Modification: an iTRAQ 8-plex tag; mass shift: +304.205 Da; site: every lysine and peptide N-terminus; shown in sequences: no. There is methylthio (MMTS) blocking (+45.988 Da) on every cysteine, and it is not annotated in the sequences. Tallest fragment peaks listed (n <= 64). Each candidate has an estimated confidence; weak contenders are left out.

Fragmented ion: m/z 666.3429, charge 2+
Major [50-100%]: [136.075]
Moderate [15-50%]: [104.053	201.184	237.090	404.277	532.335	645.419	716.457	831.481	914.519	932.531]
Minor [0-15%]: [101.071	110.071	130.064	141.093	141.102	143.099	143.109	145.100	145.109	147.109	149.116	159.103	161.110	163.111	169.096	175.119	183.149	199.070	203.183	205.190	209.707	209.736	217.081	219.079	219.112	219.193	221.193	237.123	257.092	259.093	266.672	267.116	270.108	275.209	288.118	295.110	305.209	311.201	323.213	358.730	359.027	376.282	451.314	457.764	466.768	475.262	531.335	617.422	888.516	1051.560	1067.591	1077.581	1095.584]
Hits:
- VQLADTYMS: secure
PTMs: only the fixed ones; Chemical formula: C51[13C]7H94N13[15N]O19S; Explained intensity: 67%; Cleavages seen: 7 of 8; Precursor neutral mass: 1330.671 Da; Cleavage: one end was not made by the enzyme; Stretches of unproven order: M8-S9
Peak identities: {"101.071": "imm(Q)", "104.053": "imm(M)", "136.075": "imm(Y)", "199.070": "internal DT-18", "217.081": "internal DT", "219.079": "y2-18", "237.090": "y2", "267.116": "internal YM-28", "270.108": "internal ADT-18", "288.118": "internal ADT", "295.110": "internal YM", "305.209": "intact tag", "376.282": "a1", "404.277": "b1", "532.335": "b2", "617.422": "a3", "645.419": "b3", "716.457": "b4", "831.481": "b5", "914.519": "b6-18", "932.531": "b6", "1067.591": "a7", "1077.581": "b7-18", "1095.584": "b7"}

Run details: Species sampled: Triticum aestivum. Conditions of this sample: strain: near-isogenic line pair qDSI.4B.1-8; material: flag leaf; time: 7 days after anthesis; fraction: 8. Protease used: trypsin. For these measurements the instrument was Q Exactive HF.